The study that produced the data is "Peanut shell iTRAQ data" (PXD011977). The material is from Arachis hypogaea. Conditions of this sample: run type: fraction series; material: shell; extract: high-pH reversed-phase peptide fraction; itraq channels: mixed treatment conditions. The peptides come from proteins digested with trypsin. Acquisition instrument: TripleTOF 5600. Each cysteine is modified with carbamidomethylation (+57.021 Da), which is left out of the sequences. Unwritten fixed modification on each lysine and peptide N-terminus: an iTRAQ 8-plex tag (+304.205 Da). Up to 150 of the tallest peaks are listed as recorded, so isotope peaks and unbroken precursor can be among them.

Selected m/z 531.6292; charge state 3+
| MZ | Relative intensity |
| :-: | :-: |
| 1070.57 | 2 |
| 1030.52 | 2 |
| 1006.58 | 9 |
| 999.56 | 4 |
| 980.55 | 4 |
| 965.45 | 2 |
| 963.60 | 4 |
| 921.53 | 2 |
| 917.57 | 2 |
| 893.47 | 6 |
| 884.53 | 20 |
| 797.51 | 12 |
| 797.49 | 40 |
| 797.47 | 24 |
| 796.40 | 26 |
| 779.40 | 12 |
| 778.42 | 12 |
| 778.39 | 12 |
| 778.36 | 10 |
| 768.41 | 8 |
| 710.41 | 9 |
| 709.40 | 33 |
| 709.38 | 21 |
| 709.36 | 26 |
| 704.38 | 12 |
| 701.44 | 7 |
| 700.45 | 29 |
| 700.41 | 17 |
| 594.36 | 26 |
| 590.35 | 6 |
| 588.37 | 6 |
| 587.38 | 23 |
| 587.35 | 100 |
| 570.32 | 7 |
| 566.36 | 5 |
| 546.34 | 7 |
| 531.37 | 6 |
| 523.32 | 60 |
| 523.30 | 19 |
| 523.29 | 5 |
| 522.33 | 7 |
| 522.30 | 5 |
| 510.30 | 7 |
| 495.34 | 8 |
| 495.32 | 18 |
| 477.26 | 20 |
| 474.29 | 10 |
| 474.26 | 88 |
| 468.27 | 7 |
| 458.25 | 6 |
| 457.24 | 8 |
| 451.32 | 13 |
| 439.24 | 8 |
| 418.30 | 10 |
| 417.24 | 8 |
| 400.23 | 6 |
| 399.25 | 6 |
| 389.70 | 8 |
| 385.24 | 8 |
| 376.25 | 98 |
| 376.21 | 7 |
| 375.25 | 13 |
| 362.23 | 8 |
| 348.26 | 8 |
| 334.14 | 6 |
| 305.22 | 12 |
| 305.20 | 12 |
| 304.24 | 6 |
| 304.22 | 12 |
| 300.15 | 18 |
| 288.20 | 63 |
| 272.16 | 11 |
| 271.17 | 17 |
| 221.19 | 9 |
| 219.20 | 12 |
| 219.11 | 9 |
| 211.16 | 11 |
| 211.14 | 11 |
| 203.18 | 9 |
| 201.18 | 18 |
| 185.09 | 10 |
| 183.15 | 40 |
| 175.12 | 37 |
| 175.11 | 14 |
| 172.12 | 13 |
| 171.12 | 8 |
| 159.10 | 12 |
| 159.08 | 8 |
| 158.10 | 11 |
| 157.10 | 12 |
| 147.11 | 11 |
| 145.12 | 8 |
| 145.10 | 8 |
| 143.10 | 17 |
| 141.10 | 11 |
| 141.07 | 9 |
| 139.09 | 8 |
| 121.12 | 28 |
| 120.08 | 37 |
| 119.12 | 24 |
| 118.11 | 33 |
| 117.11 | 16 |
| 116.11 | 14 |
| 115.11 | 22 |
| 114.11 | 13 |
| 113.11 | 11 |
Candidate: AFADSPIIGEIR [99%]
Mods: only the fixed ones; Monoisotopic mass: 1591.8877 Da; Error: -13.7 ppm; Share of listed intensity explained: 52%; Cleavages seen: 10 of 11; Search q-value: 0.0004; Organism: Arachis hypogaea; Observed mass: 1591.866 Da; Order not shown by the fragments: I11-R12
Peak labels:
mz,ion
288.20,y2
417.24,y3
474.26,y4
587.35,y5
700.45,y6
797.49,y7
399.25,y7^2+
884.53,y8
999.56,y9
1070.57,y10
376.25,b1
523.32,b2
594.36,b3
709.38,b4
796.40,b5
893.47,b6
158.10,y1-NH3
271.17,y2-NH3
457.24,y4-NH3
570.32,y5-NH3
778.42,b5-H2O
348.26,a1
495.32,a2
566.36,a3
768.41,a5
219.11,internal FA
300.15,internal IGE
334.14,internal FAD
113.11,reporter ion
114.11,reporter ion
115.11,reporter ion
116.11,reporter ion
117.11,reporter ion
118.11,reporter ion
119.12,reporter ion
121.12,reporter ion